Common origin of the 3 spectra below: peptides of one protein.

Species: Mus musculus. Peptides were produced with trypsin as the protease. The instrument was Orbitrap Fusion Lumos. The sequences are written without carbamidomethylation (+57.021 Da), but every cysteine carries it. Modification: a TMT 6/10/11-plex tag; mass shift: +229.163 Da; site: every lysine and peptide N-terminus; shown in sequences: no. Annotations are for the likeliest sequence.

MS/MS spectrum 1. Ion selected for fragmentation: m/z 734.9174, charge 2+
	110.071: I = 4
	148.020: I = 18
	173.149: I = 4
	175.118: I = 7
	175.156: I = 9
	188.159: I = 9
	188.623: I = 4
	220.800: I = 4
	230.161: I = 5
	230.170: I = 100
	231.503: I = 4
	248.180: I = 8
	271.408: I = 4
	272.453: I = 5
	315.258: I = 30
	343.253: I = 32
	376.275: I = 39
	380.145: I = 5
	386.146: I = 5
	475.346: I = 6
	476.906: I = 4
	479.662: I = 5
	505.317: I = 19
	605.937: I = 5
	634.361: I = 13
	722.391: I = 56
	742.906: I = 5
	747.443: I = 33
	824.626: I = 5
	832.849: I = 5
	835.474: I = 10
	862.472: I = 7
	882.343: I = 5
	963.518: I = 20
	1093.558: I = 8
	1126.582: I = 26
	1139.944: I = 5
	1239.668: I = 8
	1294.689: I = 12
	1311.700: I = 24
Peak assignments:
376.275  y1
505.317  y2
634.361  y3
747.443  y4
862.472  y5
963.518  y6
1126.582  y7
343.253  b1
722.391  b4
835.474  b5
1093.558  b7
315.258  a1
380.145  int(YTD)
230.170  cleaved tag
Interpretation: LYTDLEEK
Posterior probability: 99%

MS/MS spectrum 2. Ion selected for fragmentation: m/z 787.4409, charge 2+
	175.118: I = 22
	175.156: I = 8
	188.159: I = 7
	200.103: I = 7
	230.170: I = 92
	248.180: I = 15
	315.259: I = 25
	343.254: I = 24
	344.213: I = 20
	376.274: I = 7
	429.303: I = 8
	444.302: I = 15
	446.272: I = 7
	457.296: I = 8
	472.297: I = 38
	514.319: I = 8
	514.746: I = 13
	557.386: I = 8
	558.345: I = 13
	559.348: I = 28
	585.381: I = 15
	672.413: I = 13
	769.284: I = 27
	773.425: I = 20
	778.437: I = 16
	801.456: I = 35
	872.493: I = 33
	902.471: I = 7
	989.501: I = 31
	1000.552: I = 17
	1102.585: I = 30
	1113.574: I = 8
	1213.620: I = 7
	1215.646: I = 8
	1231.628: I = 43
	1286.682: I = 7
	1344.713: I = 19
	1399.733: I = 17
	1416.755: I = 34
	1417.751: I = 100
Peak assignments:
175.118  y1
446.272  y4
773.425  y7
902.471  y8
989.501  y9
1102.585  y10
1231.628  y11
343.254  b1
472.297  b2
585.381  b3
672.413  b4
801.456  b5
872.493  b6
1000.552  b7
1215.646  b9
1286.682  b10
1213.620  y11-H2O
315.259  a1
444.302  a2
557.386  a3
778.437  p-H2O++
200.103  int(AQ)
230.170  cleaved tag
Interpretation: LELSEAQQSALR
Posterior probability: 99%

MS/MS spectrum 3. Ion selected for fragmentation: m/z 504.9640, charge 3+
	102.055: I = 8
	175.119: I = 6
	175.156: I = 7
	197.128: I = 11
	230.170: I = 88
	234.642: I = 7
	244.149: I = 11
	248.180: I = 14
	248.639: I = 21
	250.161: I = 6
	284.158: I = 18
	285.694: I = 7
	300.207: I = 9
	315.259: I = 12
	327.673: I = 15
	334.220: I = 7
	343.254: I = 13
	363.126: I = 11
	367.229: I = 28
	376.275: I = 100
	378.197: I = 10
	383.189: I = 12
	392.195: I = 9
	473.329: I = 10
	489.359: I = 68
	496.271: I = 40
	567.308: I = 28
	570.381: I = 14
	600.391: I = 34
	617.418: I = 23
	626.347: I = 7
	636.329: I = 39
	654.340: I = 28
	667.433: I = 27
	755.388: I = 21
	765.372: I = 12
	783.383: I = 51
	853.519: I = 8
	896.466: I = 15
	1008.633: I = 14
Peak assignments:
376.275  y1
489.359  y2
617.418  y3
367.229  b1
496.271  b2
248.639  b2++
567.308  b3
284.158  b3++
654.340  b4
327.673  b4++
783.383  b5
392.195  b5++
896.466  b6
600.391  y3-NH3
636.329  b4-H2O
765.372  b5-H2O
383.189  b5-H2O++
626.347  a4
755.388  a5
102.055  imm E
230.170  cleaved tag
Interpretation: HEASELQIK
Posterior probability: 99%

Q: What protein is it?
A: Thyroid hormone receptor interactor 11 (Trip11, B2RY51).